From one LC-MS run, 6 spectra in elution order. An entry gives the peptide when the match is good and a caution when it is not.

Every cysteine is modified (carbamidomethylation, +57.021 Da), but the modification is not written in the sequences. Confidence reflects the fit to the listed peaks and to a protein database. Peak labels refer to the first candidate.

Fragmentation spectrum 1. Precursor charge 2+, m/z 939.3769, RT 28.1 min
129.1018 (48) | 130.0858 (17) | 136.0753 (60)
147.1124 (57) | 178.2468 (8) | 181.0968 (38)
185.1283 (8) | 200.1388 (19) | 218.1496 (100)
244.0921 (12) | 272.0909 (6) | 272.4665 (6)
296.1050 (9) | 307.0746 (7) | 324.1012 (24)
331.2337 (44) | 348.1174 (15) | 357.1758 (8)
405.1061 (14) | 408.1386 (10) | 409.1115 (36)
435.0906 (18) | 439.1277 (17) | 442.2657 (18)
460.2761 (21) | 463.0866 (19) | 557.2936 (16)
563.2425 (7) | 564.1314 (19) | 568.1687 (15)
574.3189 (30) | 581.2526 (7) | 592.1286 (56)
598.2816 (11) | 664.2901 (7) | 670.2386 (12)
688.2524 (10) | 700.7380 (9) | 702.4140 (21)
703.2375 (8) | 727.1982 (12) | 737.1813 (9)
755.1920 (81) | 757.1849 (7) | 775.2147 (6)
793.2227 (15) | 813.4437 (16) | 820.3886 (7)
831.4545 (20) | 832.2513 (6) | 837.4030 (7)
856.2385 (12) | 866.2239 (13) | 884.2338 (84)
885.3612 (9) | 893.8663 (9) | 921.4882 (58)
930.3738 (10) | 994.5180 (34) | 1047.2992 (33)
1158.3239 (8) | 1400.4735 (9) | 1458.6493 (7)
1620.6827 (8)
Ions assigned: {"y1 +K": 147.1124, "y2 +A": 218.1496, "y3 +I": 331.2337, "y4 +E": 460.2761, "y5 +N": 574.3189, "y6 +K": 702.4140, "y7 +E": 831.4545, "y8 +Y": 994.5180, "b2 +YC": 324.1012, "b3 +D(+23.96)": 463.0866, "b4 +E": 592.1286, "b5 +Y": 755.1920, "b6 +E": 884.2338, "b7 +Y": 1047.2992, "y1-H2O": 129.1018, "y1-NH3": 130.0858, "y2-H2O": 200.1388, "y4-H2O": 442.2657, "y5-NH3": 557.2936, "y7-H2O": 813.4437, "b5-H2O": 737.1813, "b6-H2O": 866.2239, "b8-H2O": 1158.3239, "b10-H2O": 1400.4735, "b10-H2O 2+": 700.7380, "a2": 296.1050, "a3": 435.0906, "a4": 564.1314, "a5": 727.1982, "a6": 856.2385, "p-H2O 2+": 930.3738, "internal-IA": 185.1283, "internal-NE": 244.0921, "internal-NEI": 357.1758, "immonium Y": 136.0753}
Peptide call: YCDEYEYEKNEIAK + an aluminium ion in place of three protons (+23.958 Da) (site open) (90%)

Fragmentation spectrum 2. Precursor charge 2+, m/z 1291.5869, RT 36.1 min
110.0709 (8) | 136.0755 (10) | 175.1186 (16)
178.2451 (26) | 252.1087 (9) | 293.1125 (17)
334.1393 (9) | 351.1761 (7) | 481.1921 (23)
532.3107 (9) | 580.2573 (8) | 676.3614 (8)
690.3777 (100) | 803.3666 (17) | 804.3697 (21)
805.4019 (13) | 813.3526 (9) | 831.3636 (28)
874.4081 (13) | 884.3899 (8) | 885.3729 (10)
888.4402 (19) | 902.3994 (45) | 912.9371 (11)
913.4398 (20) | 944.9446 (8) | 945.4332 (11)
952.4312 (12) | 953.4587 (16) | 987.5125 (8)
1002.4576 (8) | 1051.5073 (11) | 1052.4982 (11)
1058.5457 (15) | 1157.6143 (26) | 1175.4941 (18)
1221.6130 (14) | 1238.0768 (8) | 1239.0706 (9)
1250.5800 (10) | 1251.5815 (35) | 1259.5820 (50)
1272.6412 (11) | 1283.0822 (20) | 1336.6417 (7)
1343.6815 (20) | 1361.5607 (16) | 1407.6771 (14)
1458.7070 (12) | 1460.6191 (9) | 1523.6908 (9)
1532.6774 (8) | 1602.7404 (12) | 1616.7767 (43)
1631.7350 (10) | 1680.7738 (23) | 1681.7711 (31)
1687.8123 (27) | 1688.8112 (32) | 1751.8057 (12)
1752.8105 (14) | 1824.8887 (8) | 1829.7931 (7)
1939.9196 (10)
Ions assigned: {"y1 +R": 175.1186, "y4 +E(+14.02)LT": 532.3107, "y6 +GT": 690.3777, "y7 +D": 805.4019, "y8 +M(+15.99)": 952.4312, "y9 +V": 1051.5073, "y11 +VA": 1221.6130, "y12 +D": 1336.6417, "y13 +A": 1407.6771, "y16 +GTD": 1680.7738, "b8": 902.3994, "b11 +GTD": 1175.4941, "b13 +AD": 1361.5607, "b14 +V": 1460.6191, "y8-CH4SO": 888.4402, "y9-CH4SO": 987.5125, "y10-CH4SO": 1058.5457, "y11-CH4SO": 1157.6143, "y12-CH4SO": 1272.6412, "y13-CH4SO": 1343.6815, "y14-CH4SO": 1458.7070, "y15-H2O 2+": 803.3666, "y16-CH4SO": 1616.7767, "b8-H2O": 884.3899, "b8-NH3": 885.3729, "a8": 874.4081, "p-CH4SO 2+": 1259.5820, "p-NH3 2+": 1283.0822, "internal-VNH": 351.1761, "immonium H": 110.0709, "immonium Y": 136.0755, "y16 isotope": 1681.7711}
Peptide call: ASYEVNHTGTDADVAVM(+15.99)DGTE(+14.02)LTR (40%); other (60%)

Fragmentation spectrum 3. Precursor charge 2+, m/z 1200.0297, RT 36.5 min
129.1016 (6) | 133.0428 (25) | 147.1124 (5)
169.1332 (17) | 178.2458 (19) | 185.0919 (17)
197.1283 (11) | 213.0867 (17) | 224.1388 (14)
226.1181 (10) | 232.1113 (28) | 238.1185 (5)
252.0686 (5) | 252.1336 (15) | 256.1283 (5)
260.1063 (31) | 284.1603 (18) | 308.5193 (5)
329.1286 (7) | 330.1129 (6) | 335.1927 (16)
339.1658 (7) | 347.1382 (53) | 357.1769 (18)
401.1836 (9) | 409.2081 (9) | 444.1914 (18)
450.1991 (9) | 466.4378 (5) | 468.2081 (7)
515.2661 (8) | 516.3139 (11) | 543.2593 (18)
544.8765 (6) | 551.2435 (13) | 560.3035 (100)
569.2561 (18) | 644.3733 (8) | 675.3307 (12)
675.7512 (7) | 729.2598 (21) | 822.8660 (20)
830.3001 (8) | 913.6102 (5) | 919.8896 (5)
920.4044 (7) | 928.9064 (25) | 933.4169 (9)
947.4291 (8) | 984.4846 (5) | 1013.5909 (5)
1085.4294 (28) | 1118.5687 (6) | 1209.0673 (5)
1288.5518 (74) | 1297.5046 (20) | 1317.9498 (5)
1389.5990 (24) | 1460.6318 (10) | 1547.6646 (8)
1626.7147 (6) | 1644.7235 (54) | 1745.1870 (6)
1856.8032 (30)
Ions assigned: {"y1 +K": 147.1124, "y3 +ST": 335.1927, "y5 +PQ": 560.3035, "y6 +D": 675.3307, "y8 +EE": 933.4169, "y11 +PE(+14.02)D": 1288.5518, "y12 +T": 1389.5990, "y13 +A": 1460.6318, "y14 +S": 1547.6646, "y15 +P": 1644.7235, "y15 2+": 822.8660, "y17 +PD": 1856.8032, "y17 2+": 928.9064, "b2 +CV": 260.1063, "b3 +S": 347.1382, "b4 +P": 444.1914, "b5 +V": 543.2593, "y1-H2O": 129.1016, "y15-H2O": 1626.7147, "b3-H2O": 329.1286, "a1": 133.0428, "a2": 232.1113, "a5": 515.2661, "internal-PV-CO": 169.1332, "internal-SP": 185.0919, "internal-PV": 197.1283, "internal-PD": 213.0867, "internal-PQ": 226.1181, "internal-PSA-H2O": 238.1185, "internal-PSA": 256.1283, "internal-VSP": 284.1603, "internal-PSAT": 357.1769, "internal-PVPD": 409.2081, "internal-PDPSA": 468.2081, "internal-PDPSAT": 569.2561, "internal-PE(+14.02)DEED": 729.2598}
Peptide call: CVSPVPDPSATPE(+14.02)DEEDPQSTK (30%); CVSPVPDPSATPEDE(+14.02)EDPQSTK (25%); CVSPVPDPSATPEDEE(+14.02)DPQSTK (25%); CVSPVPDPSATPED(+14.02)EEDPQSTK (10%)

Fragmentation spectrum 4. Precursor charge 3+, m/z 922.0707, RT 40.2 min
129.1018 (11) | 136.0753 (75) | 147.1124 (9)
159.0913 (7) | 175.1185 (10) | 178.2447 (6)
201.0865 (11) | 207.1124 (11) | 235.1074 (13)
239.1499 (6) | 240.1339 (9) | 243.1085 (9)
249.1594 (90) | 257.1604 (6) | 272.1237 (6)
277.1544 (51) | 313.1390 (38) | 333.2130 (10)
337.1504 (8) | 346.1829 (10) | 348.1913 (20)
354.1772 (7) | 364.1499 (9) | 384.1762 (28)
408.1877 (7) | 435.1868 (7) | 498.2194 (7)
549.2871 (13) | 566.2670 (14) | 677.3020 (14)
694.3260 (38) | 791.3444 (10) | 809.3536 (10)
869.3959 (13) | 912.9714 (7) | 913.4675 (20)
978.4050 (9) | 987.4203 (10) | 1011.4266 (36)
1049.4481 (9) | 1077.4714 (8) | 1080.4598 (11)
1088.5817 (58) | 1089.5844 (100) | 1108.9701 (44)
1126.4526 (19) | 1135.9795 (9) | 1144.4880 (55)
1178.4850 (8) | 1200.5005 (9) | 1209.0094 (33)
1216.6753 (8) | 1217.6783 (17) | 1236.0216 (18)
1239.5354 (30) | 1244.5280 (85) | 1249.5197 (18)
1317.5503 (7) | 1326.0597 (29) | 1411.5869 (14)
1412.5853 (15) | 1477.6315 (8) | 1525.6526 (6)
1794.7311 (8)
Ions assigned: {"y1 +R": 175.1185, "y3 +GN": 346.1829, "y5 +GY": 566.2670, "y6 +Q": 694.3260, "y7 +D(-18.01)": 791.3444, "y9 +GY": 1011.4266, "y10 +D": 1126.4526, "y11 +L": 1239.5354, "y13 +GD": 1411.5869, "y18 2+": 1080.4598, "y19 2+ +G": 1108.9701, "y20 2+ +A": 1144.4880, "y21 2+ +E": 1209.0094, "y22 2+ +A": 1244.5280, "y23 2+ +Y": 1326.0597, "b2 +IY": 277.1544, "b3 +A": 348.1913, "y20-NH3 2+": 1135.9795, "y21-NH3 2+": 1200.5005, "y22-NH3 2+": 1236.0216, "y23-NH3 2+": 1317.5503, "a2": 249.1594, "internal-AE": 201.0865, "internal-YA-CO": 207.1124, "internal-YA": 235.1074, "internal-AEA": 272.1237, "internal-YAE": 364.1499, "internal-YAEA": 435.1868, "immonium Y": 136.0753, "immonium W": 159.0913, "y13 isotope": 1412.5853}
Peptide call: IYAEAGWNRYEGDLDGYD(-18.01)QGYGNR (80%); other (20%)

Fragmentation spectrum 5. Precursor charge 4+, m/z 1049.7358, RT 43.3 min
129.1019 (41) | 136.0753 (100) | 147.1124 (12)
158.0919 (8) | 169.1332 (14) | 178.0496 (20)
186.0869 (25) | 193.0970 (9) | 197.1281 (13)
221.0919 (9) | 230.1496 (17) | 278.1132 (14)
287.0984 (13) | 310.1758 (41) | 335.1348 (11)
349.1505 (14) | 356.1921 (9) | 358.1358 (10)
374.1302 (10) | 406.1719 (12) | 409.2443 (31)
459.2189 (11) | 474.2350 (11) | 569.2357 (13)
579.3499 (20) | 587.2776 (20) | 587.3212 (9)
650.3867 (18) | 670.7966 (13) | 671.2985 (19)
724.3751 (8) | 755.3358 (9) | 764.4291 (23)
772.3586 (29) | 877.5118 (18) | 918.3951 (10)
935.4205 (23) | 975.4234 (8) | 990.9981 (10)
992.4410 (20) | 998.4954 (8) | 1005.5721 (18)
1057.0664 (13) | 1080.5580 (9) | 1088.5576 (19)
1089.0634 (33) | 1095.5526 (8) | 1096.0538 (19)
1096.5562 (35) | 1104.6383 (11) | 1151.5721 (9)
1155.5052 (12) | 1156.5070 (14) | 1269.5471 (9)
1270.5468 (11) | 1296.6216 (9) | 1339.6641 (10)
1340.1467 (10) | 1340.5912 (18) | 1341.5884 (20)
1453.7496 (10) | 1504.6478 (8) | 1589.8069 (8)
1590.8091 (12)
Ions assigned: {"y1 +K": 147.1124, "y2 +Y": 310.1758, "y3 +V": 409.2443, "y5 +GI": 579.3499, "y6 +A": 650.3867, "y7 +N": 764.4291, "y8 +L": 877.5118, "y9 +Q": 1005.5721, "y10 +V": 1104.6383, "y17 2+": 998.4954, "y19 2+ +PV": 1096.5562, "b2 +TK": 230.1496, "b4 +ND": 459.2189, "b6 +GA": 587.2776, "b8 +GQ": 772.3586, "b9 +Y": 935.4205, "b10 +G": 992.4410, "b11 +Y": 1155.5052, "b12 +N": 1269.5471, "b13 +A": 1340.5912, "b13 2+": 670.7966, "y1-H2O": 129.1019, "b8-NH3": 755.3358, "b9-NH3": 918.3951, "b10-NH3": 975.4234, "internal-GQ-CO": 158.0919, "internal-PV-CO": 169.1332, "internal-GQ": 186.0869, "internal-YG-CO": 193.0970, "internal-PV": 197.1281, "internal-YG": 221.0919, "internal-YN": 278.1132, "internal-NDG": 287.0984, "internal-GYN": 335.1348, "internal-GQY": 349.1505, "internal-QLN": 356.1921, "internal-NDGA": 358.1358, "internal-SNGD": 374.1302, "internal-GQYG": 406.1719, "internal-PVYN": 474.2350, "internal-PVYNI": 587.3212, "internal-PVYNIH": 724.3751, "immonium Y": 136.0753, "b13 2+ isotope": 671.2985, "b11 isotope": 1156.5070, "b12 isotope": 1270.5468, "b13 isotope": 1341.5884}
Peptide call: TKNDGAGQYGYNAYSNGDQPVYNIHNSM(+31.99)VQLNAGIVYK (80%); other (20%)

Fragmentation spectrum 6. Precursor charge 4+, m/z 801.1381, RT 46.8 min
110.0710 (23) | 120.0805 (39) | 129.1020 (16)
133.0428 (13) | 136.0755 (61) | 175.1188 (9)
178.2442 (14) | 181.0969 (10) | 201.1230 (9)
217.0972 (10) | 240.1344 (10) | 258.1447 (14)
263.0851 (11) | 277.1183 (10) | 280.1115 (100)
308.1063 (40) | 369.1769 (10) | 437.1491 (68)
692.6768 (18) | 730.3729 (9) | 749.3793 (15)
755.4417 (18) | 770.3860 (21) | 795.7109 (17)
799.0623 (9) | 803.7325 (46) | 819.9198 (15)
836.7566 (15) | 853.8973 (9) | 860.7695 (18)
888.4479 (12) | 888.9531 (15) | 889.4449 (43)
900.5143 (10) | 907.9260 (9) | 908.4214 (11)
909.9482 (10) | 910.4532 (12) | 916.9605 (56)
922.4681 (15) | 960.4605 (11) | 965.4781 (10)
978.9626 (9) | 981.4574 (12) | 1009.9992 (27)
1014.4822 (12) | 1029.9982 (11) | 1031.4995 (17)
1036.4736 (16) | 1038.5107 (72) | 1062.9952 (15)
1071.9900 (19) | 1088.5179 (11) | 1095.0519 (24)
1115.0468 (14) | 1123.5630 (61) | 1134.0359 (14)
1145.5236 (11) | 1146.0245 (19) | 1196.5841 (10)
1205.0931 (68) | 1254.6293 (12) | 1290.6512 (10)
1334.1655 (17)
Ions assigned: {"y1 +R": 175.1188, "y6": 755.4417, "y12 2+": 770.3860, "y13 2+ +V": 819.9198, "y14 2+ +H": 888.4479, "y15 2+ +G": 916.9605, "y16 2+ +W": 1009.9992, "y17 2+ +G": 1038.5107, "y17 3+": 692.6768, "y18 2+ +L": 1095.0519, "y18 3+": 730.3729, "y19 2+ +G": 1123.5630, "y19 3+": 749.3793, "y20 2+ +Y": 1205.0931, "y20 3+": 803.7325, "y21 2+ +V": 1254.6293, "y21 3+": 836.7566, "y23 3+ +SA": 889.4449, "y24 3+ +V": 922.4681, "y25 3+ +E": 965.4781, "b2 +CF": 308.1063, "b3 +E": 437.1491, "y17-NH3 2+": 1029.9982, "y19-NH3 2+": 1115.0468, "y20-NH3 2+": 1196.5841, "a1": 133.0428, "a2": 280.1115, "internal-VSA-H2O": 240.1344, "internal-VSA": 258.1447, "internal-FE": 277.1183, "immonium H": 110.0710, "immonium F": 120.0805, "immonium Y": 136.0755, "y14 2+ isotope": 888.9531}
Peptide call: CFEVSAVYGLGWGHVFNHRDDLE(+14.02)PINR (80%); other (20%)

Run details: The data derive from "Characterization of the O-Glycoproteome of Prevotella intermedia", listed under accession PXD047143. Taxon: Prevotella intermedia ATCC 25611 = DSM 20706. Cells lysed and fractionated; SDS-PAGE into 12 gel segments, in-gel trypsin digestion; Dionex UHPLC with Orbitrap Fusion Lumos, FAIMS, HCD/CID/ETD/EThcD. The sample: strain: ATCC 25611. Protease used: trypsin. The instrument was Orbitrap Fusion Lumos.